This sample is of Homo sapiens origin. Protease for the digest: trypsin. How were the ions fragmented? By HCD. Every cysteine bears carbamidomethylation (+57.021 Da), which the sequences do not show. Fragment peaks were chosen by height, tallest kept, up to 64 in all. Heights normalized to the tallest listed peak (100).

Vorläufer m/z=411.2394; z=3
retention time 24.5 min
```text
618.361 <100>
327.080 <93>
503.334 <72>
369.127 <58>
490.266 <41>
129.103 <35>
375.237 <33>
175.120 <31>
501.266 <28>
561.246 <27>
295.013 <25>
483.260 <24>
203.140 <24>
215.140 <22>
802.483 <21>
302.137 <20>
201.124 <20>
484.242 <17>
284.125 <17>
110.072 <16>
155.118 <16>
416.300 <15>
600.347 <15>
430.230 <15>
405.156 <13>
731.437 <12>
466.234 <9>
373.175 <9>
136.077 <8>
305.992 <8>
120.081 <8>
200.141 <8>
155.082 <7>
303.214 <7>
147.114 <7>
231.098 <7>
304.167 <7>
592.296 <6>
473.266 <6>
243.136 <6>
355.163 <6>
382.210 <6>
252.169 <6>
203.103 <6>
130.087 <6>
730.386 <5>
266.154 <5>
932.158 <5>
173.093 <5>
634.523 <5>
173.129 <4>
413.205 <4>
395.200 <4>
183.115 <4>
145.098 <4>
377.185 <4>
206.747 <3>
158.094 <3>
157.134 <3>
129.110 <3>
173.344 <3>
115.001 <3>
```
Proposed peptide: KATEAIDSLRK
P(correct): 99%
Also possible: n/a
Mods: none | Elemental formula: C52H94N16O18 | Error: +2.6 ppm | Intensity explained: 44% | Taxon: Homo sapiens | Neutral mass: 1230.696 Da
Ion assignments: 129.103 [y1-H2O], 130.087 [y1-NH3], 147.114 [y1], 183.115 [b2-NH3], 200.141 [b2], 252.169 [y4(2+)], 284.125 [internal ATE-H2O], 302.137 [internal ATE], 303.214 [y2], 373.175 [internal ATEA], 413.205 [b4-NH3], 416.300 [y3], 430.230 [b4], 483.260 [b5-H2O], 484.242 [b5-NH3], 501.266 [b5], 503.334 [y4], 600.347 [y5-H2O], 618.361 [y5], 731.437 [y6], 802.483 [y7]